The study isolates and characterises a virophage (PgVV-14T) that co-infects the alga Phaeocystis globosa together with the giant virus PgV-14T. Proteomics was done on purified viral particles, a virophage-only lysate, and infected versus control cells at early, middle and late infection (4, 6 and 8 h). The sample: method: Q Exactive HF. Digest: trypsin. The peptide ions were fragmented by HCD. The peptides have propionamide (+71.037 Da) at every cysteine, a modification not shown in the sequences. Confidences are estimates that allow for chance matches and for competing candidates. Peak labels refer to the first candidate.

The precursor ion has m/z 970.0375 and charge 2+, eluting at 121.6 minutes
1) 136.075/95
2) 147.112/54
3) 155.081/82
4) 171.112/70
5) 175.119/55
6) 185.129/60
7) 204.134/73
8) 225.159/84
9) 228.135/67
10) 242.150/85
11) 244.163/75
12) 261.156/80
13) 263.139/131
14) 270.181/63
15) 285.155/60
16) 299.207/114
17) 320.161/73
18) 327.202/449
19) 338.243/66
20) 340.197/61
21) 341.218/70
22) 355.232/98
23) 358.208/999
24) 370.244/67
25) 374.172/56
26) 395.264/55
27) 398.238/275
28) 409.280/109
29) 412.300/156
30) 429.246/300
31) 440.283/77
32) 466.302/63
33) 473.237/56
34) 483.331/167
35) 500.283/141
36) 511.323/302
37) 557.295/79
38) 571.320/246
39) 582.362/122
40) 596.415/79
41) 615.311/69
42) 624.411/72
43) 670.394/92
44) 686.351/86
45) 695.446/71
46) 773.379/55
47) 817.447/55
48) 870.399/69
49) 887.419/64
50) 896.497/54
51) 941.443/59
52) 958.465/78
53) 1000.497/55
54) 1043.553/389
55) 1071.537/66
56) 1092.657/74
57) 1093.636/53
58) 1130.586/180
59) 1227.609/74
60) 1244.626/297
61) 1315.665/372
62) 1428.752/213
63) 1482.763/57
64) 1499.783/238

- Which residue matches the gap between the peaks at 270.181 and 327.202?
  The interval measures 57.021 and matches glycine (G), residue mass 57.021.

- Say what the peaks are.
  147.112 [y1]; 204.134 [y2]; 261.156 [y3]; 358.208 [y4]; 429.246 [y5]; 500.283 [y6]; 571.320 [y7]; 670.394 [y8]; 817.447 [y9]; 1043.553 [y11]; 1130.586 [y12]; 1244.626 [y13]; 1315.665 [y14]; 1428.752 [y15]; 1499.783 [y16]; 270.181 [b3]; 327.202 [b4]; 440.283 [b5]; 511.323 [b6]; 624.411 [b7]; 695.446 [b8]; 340.197 [y4-18]; 1227.609 [y13-17]; 1482.763 [y16-17]; 299.207 [a4]; 483.331 [a6]; 596.415 [a7]; 155.081 [int PG]; 171.112 [int IG]; 185.129 [int IA]; 242.150 [int GIA]; 355.232 [int IGIA]; 374.172 [int PEF]; 473.237 [int PEFV]; 615.311 [int PEFVAA]

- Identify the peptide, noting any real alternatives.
  GVIGIALANSPEFVAAAPGGK
Probability correct: 99%
Alternatives: none found

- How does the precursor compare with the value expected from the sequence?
  Using the theoretical m/z of 970.0360, one obtains an error of +1.5 ppm.